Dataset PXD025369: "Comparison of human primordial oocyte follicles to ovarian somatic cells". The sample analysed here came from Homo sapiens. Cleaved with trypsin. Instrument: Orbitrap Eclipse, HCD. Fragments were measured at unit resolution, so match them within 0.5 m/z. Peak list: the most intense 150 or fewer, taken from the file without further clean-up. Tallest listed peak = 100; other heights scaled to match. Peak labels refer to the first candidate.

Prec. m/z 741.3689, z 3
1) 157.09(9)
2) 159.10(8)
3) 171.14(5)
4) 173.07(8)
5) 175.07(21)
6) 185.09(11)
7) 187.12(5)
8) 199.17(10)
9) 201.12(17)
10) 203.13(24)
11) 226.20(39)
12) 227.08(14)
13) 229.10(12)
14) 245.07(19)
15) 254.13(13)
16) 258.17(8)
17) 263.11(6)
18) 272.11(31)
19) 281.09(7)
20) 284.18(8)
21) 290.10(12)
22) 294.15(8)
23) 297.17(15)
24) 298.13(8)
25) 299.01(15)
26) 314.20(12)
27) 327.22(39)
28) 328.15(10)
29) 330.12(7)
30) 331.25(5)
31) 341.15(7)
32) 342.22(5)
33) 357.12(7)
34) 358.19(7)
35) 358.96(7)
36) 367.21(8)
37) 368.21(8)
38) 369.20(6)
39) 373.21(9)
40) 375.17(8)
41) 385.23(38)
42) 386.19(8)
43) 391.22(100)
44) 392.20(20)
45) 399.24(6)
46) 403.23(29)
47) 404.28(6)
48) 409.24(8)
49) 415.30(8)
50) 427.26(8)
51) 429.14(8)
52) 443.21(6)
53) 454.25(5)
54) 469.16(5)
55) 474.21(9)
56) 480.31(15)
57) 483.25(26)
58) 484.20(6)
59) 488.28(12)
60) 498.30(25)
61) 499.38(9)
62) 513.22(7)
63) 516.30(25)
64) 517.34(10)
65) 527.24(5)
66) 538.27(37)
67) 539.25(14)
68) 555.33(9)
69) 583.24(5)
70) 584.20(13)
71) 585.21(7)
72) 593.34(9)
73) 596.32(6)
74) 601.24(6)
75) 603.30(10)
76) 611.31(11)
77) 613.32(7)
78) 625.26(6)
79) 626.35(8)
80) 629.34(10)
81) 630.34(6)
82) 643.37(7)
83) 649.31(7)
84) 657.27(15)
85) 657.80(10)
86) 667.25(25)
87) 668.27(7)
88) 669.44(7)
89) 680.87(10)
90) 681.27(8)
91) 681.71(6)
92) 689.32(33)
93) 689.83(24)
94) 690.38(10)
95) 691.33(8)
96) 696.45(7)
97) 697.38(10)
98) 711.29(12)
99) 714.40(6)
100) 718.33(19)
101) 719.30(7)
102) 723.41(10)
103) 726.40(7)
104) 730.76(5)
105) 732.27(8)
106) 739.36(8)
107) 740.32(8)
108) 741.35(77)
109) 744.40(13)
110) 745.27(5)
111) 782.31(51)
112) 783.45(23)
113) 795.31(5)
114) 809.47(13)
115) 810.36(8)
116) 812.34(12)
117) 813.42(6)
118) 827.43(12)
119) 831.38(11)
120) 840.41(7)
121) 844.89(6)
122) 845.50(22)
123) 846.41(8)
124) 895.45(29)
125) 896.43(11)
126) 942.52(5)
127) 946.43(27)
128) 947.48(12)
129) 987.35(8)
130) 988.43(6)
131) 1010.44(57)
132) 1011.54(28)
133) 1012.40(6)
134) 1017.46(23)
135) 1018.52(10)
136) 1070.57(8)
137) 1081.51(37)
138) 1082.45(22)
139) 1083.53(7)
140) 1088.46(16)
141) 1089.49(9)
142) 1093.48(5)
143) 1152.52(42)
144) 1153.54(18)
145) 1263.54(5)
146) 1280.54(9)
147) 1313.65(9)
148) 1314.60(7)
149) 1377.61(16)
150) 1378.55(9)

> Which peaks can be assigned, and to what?
294.15 is y2; 391.22 is y3; 538.27 is y4; 667.25 is y5; 782.31 is y6; 895.45 is y7; 1010.44 is y8; 1081.51 is y9; 1152.52 is y10; 1280.54 is y11; 1377.61 is y12; 689.32 is y12^2+; 203.13 is b2; 290.10 is b3; 403.23 is b4; 516.30 is b5; 629.34 is b6; 744.40 is b7; 845.50 is b8; 942.52 is b9; 1070.57 is b10; 373.21 is y3-H2O; 649.31 is y5-H2O; 1263.54 is y11-NH3; 185.09 is b2-H2O; 272.11 is b3-H2O; 385.23 is b4-H2O; 498.30 is b5-H2O; 726.40 is b7-H2O; 827.43 is b8-H2O; 175.07 is a2; 488.28 is a5; 386.19 is b4-H2O isotope; 392.20 is y3 isotope; 404.28 is b4 isotope; 499.38 is b5-H2O isotope; 517.34 is b5 isotope; 539.25 is y4 isotope; 668.27 is y5 isotope; 745.27 is b7 isotope; 783.45 is y6 isotope; 846.41 is b8 isotope; 896.43 is y7 isotope; 1011.54 is y8 isotope; 1082.45 is y9 isotope; 1153.54 is y10 isotope; 1378.55 is y12 isotope

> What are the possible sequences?
TTSLILDTPQAADLDEFPM[Oxidation]K
Estimated probability: 0.99

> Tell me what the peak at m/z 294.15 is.
Assignment for m/z 294.15: y2, i.e. the last 2 residues (MK), charge 1+.

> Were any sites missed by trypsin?
No, none.

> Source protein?
Inactive protein-arginine deiminase type-6 (PADI6, Q6TGC4), residues 372 to 391.

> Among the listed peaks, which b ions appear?
b2, b3, b4, b5, b6, b7, b8, b9 and b10.